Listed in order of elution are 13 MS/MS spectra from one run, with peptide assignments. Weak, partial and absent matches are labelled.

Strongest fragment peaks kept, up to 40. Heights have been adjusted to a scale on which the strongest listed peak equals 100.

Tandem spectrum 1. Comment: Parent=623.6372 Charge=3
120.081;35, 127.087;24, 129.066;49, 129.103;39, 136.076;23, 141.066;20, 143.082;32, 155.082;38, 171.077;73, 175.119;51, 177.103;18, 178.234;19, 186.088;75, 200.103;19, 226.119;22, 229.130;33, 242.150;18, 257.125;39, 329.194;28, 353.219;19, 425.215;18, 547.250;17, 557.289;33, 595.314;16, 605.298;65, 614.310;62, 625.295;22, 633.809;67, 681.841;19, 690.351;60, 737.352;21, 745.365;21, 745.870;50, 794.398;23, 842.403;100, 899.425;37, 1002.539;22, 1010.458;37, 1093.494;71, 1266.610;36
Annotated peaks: none made
Peptide matches: no peptide assigned

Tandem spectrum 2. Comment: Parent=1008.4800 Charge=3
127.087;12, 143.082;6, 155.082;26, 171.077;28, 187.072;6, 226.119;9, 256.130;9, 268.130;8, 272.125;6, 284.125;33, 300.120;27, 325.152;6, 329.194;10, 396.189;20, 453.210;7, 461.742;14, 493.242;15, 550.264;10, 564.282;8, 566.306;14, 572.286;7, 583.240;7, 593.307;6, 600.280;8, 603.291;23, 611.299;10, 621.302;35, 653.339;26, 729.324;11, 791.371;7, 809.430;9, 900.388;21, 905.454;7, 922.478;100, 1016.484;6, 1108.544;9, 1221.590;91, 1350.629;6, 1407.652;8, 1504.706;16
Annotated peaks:
ion	m/z
y3 +GPR	329.194
b2 +GP	155.082
b3 +P[+15.9949]	268.130
b4 +G	325.152
b6 +PA	493.242
b7 +G	550.264
b8 +A	621.302
b8-H2O	603.291
a2	127.087
a8	593.307
int GPA	226.119
int PGE	284.125
int P[+15.9949]GPAG	396.189
Peptide matches:
1) GPP[+15.9949]GPAGAPGPQGFQGNPGEPGEPGVSGPMGPR (very low)

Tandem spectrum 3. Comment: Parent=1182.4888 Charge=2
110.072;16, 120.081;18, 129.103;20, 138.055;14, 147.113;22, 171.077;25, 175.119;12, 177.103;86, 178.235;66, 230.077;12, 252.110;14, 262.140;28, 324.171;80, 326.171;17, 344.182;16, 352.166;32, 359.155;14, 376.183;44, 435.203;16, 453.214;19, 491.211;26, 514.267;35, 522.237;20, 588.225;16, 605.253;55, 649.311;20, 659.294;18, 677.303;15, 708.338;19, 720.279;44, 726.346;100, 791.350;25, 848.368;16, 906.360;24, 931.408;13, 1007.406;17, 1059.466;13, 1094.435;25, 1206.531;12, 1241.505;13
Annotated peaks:
ion	m/z
y1 +K	147.113
y2 +D	262.140
y3 +N	376.183
y4 +D	491.211
y5 +N	605.253
y6 +D	720.279
y7 +W	906.360
y8 +T	1007.406
y9 +S	1094.435
y10 +F	1241.505
b2 +[+57.0215]-FF	352.166
b3 +T	453.214
b5 +SH	677.303
b6 +N	791.350
b7 +G	848.368
y1-H2O	129.103
y3-NH3	359.155
y5-NH3	588.225
b3-H2O	435.203
b4-H2O	522.237
b5-H2O	659.294
b8-CH4SO	931.408
b9-CH4SO	1059.466
b10-CH4SO	1206.531
a1	177.103
a2	324.171
a5	649.311
int DN	230.077
int HN	252.110
imm. H	110.072
imm. F	120.081
Peptide matches:
1) [+57.0215]-FFTSHNGM[+15.9949]QFSTWDNDNDK (moderate)

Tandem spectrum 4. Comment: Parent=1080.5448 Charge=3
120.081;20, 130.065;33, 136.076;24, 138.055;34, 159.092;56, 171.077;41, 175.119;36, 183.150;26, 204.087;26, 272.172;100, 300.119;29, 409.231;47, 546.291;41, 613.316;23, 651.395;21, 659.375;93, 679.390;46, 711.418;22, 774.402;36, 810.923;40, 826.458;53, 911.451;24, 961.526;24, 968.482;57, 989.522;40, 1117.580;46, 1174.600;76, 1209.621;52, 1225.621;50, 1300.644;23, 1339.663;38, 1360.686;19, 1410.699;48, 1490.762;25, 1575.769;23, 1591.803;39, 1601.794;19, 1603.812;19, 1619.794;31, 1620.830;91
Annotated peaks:
ion	m/z
y1 +R	175.119
y13	1339.663
y14 +A	1410.699
b19	1575.769
b13-H2O	1117.580
Peptide matches:
1) GLPGTPGTDGPKGASGPAGPPGAQGPP[+15.9949]GLQGMPGER with an M+3 precursor (very low)
2) GLPGTPGTDGPKGASGPAGPPGAQGPPGLQGMP[+15.9949]GER with an M+3 precursor (very low)
The fragments leave the site open.

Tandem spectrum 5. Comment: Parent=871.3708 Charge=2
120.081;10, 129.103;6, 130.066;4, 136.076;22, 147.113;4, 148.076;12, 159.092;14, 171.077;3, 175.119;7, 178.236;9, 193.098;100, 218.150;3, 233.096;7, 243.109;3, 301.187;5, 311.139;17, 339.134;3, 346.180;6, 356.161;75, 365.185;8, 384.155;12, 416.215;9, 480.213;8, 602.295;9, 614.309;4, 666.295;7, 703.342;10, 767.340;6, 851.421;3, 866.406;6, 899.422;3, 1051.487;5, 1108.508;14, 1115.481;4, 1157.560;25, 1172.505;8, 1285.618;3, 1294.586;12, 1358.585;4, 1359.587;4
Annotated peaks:
ion	m/z
y1 +K	147.113
y2 +A	218.150
y3 +M[+15.9949]	365.185
y4 +D	480.213
y5 +W	666.295
y6 +T	767.340
y9 +GQY	1115.481
y10 +G	1172.505
y11 +W	1358.585
b2 +[+57.0215]-YY	384.155
y1-H2O	129.103
y3-CH4SO	301.187
y4-CH4SO	416.215
y5-CH4SO	602.295
y6-CH4SO	703.342
y7-CH4SO	866.406
y9-CH4SO	1051.487
y10-CH4SO	1108.508
y11-CH4SO	1294.586
a1	193.098
a2	356.161
int GGQ	243.109
imm. Y	136.076
imm. W	159.092
y11 13C	1359.587
Peptide matches:
1) [+57.0215]-YYWGGQYTWDM[+15.9949]AK (moderate)

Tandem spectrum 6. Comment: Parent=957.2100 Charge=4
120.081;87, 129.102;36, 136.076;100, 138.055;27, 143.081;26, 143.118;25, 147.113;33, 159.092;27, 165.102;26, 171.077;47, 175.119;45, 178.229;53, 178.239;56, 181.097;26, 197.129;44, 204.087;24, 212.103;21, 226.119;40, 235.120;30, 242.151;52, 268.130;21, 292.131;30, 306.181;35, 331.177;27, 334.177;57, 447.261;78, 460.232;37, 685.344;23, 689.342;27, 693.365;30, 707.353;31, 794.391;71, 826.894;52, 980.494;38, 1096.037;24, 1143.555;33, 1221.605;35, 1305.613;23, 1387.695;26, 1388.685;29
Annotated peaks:
ion	m/z
y1 +K	147.113
y6	794.391
y8 +SV	980.494
y9 +Y	1143.555
b2 +AA	143.081
b3 +V	242.151
y1-H2O	129.102
int AVY	334.177
int PQPH	460.232
int PQPHPQ	685.344
imm. Y	136.076
imm. W	159.092
Peptide matches:
1) AAVYQPQPHPQPPPYGHC[+57.0215]VTDSGVVYSVGMQW[+31.9898]LK (very low)

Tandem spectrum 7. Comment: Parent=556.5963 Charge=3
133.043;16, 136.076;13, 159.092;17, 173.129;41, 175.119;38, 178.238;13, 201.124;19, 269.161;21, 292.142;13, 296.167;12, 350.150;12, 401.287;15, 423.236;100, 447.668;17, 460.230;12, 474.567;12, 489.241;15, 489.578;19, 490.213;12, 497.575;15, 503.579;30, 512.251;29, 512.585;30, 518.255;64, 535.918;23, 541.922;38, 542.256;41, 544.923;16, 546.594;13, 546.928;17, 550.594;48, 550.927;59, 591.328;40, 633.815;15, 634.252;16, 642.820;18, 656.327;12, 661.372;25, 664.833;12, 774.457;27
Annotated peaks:
ion	m/z
y1 +R	175.119
y3 +IL	401.287
y5 +ME	661.372
y6 +I	774.457
b8^2	447.668
b11^2 +IME	634.252
precursor-H2O^3	550.594
precursor-NH3^3	550.927
Peptide matches:
1) DSHSLTTNIMEILR + a calcium ion in place of two protons (+37.947 Da) (site open) (low)

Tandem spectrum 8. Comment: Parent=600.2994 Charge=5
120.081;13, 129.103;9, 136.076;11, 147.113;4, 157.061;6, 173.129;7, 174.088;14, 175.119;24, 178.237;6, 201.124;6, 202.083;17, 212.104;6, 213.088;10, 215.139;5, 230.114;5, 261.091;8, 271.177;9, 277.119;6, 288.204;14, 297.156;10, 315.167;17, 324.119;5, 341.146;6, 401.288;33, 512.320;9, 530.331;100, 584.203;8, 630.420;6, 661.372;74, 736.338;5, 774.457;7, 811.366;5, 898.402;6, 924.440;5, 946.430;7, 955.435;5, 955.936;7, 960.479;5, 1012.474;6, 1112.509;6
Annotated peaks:
ion	m/z
y1 +R	175.119
y2 +L	288.204
y3 +I	401.288
y4 +E	530.331
y5 +M	661.372
y6 +I	774.457
b2 +NS	202.083
b3 +L	315.167
b19^2	1112.509
y2-NH3	271.177
y4-H2O	512.320
b3-H2O	297.156
b6-H2O	736.338
a2	174.088
int SL-CO	173.129
int SL	201.124
int LT	215.139
int ME	261.091
int FE	277.119
imm. F	120.081
imm. Y	136.076
Peptide matches:
1) NSLFEYQKN[+0.9840]N[+0.9840]KDSHSLTTNIMEILR (very low)
2) NSLFEYQKN[+0.9840]NKDSHSLTTN[+0.9840]IMEILR (very low)
3) NSLFEYQKNN[+0.9840]KDSHSLTTN[+0.9840]IMEILR (very low)
4) NSLFEYQ[+0.9840]KN[+0.9840]NKDSHSLTTNIMEILR (very low)
The fragments leave the site open.

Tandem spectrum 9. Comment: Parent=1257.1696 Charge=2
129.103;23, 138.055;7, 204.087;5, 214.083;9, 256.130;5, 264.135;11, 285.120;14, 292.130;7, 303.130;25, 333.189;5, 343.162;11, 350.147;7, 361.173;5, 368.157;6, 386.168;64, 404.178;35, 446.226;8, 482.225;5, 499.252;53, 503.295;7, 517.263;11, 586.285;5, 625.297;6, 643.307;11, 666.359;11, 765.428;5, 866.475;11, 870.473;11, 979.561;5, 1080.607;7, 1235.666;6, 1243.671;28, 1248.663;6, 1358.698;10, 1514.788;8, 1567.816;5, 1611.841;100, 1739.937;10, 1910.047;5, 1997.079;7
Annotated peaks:
ion	m/z
y3 +TGR	333.189
y5 +AV	503.295
y6 +Y	666.359
y7 +V	765.428
y8 +T	866.475
y9 +I	979.561
y10 +T	1080.607
y11 +Y	1243.671
y12 +D	1358.698
y14 +GV	1514.788
y15 +P	1611.841
y16 +K	1739.937
y16^2	870.473
y18 +GL	1910.047
y19 +S	1997.079
b3 +[+43.0058]-STA	303.130
b4 +T	404.178
b5 +I	517.263
b2-H2O	214.083
b3-H2O	285.120
b4-H2O	386.168
b5-H2O	499.252
b6-H2O	586.285
b7-H2O	643.307
precursor-NH3^2	1248.663
Peptide matches:
1) [+43.0058]-STATISGLKPGVDYTITVYAVTGR (high)
Elemental formula: C111H181N29O37; Monoisotopic mass: 2512.3173 Da; Precursor mass error: +2.9 ppm; Protein match: Fibronectin (FN1, P02751); Taxon: Homo sapiens; Order not shown by the fragments: S1-A3, G7-L8, G11-V12, A20-V21, T22-R24

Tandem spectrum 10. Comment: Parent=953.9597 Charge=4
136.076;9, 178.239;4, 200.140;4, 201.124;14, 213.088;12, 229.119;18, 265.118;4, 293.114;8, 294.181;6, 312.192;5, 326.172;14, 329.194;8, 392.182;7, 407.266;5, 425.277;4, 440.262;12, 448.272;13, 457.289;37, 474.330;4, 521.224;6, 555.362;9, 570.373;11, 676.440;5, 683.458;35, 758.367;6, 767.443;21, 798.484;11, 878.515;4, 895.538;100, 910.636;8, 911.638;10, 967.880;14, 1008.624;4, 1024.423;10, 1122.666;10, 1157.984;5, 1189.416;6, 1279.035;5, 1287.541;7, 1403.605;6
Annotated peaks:
ion	m/z
y4	457.289
y5 +L	570.373
y6 +L	683.458
y7 +D	798.484
y8 +P	895.538
y8^2	448.272
y9 +I	1008.624
y10 +N	1122.666
b2 +VE	229.119
b3 +Y	392.182
b4 +E	521.224
b10	1189.416
y4-NH3	440.262
y8-NH3	878.515
a2	201.124
int PD	213.088
int EY-CO	265.118
int EY	293.114
int DLP	326.172
imm. Y	136.076
Peptide matches:
1) VEYELSEEGDEPQYLDLPSTATSVNIPDLLPGRK + a calcium ion in place of two protons (+37.947 Da) (site open) (low)

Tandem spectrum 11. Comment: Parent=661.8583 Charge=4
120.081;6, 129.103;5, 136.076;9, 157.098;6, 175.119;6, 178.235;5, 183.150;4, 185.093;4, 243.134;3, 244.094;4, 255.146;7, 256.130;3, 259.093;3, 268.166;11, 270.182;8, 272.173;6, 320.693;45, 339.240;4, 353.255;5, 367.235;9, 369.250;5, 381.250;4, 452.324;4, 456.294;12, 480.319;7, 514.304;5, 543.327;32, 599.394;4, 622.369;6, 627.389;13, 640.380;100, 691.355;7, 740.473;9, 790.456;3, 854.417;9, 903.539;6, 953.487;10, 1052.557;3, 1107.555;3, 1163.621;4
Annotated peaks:
ion	m/z
y1 +R	175.119
y2 +P	272.173
y4 +AL	456.294
y5 +S	543.327
y6 +P	640.380
y6^2	320.693
b3 +LPG	268.166
b4 +L	381.250
b5 +V	480.319
b6 +F	627.389
b7 +L	740.473
b8 +Y	903.539
b10 +ME	1163.621
b16^2	953.487
y2-NH3	255.146
y6-H2O	622.369
a2	183.150
a4	353.255
a5	452.324
a6	599.394
int PS-CO	157.098
int PS	185.093
int LE	243.134
int N[+0.9840]Q	244.094
int PSA	256.130
int EE	259.093
int GLV	270.182
int PGLV	367.235
int PGLVF	514.304
imm. F	120.081
imm. Y	136.076
Peptide matches:
1) LPGLVFLYMEKN[+0.9840]QLEEVPSALPR (low)
2) LPGLVFLYMEKNQ[+0.9840]LEEVPSALPR (very low)
The fragments leave the site open.

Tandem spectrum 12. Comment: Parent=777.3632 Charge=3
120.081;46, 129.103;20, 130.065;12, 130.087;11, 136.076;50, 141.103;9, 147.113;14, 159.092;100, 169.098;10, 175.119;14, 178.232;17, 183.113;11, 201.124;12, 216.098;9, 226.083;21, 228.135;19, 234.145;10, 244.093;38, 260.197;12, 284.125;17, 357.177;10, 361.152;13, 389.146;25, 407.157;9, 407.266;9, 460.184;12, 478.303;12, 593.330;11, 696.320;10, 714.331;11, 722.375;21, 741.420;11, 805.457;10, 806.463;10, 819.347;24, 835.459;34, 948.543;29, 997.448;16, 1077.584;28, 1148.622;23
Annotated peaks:
ion	m/z
y1 +K	147.113
y2 +S	234.145
b2 +IN	228.135
b3 +E	357.177
y1-H2O	129.103
y1-NH3	130.087
imm. F	120.081
Peptide matches:
1) INEFSISSFC[+57.0215]TVVDVVNFSK plus a calcium ion in place of two protons (+37.947 Da), site not determined (low)

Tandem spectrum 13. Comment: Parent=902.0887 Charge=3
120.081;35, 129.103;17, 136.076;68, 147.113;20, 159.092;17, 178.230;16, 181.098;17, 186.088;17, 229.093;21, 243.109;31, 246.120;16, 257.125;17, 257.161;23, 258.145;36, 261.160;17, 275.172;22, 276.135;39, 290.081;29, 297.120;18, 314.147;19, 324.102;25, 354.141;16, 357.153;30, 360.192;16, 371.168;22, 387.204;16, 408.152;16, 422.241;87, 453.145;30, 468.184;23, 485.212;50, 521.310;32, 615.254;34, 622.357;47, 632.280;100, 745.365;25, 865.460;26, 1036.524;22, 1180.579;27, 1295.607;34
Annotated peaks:
ion	m/z
y1 +K	147.113
y2 +Q	275.172
y3 +F	422.241
y4 +V	521.310
y4^2	261.160
y5 +T	622.357
y7 +GW	865.460
y9 +GN	1036.524
y11 +GS	1180.579
y12 +D	1295.607
b2 +[+43.0058]-AN	229.093
b3 +Q	357.153
b4 +Q	485.212
b5 +F	632.280
b6 +L	745.365
y1-H2O	129.103
y2-H2O	257.161
y2-NH3	258.145
b4-NH3	468.184
b5-NH3	615.254
int NQ	243.109
int QQ	257.125
int QF	276.135
int C[+57.0215]E	290.081
int YC[+57.0215]	324.102
int NQQ	371.168
int WTV	387.204
int YC[+57.0215]E	453.145
imm. F	120.081
imm. Y	136.076
imm. W	159.092
Peptide matches:
1) [+43.0058]-ANQQFLVYC[+57.0215]EIDGSGNGWTVFQK (low)

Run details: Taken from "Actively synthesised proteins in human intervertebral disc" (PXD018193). Sample from Homo sapiens. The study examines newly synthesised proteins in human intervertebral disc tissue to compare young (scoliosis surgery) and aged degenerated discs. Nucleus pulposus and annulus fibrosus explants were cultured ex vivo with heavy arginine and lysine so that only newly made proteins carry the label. Experimental condition: material: nucleus pulposus; treatment: ex vivo explant culture with heavy arginine and lysine in hypoxia (1% oxygen); time: 7 days; medium: arginine- and lysine-free alpha-MEM with 10% dialysed FBS, Arg6 and Lys4. Protease used: trypsin. The instrument in this experiment was Orbitrap Fusion Lumos; ions were fragmented by HCD.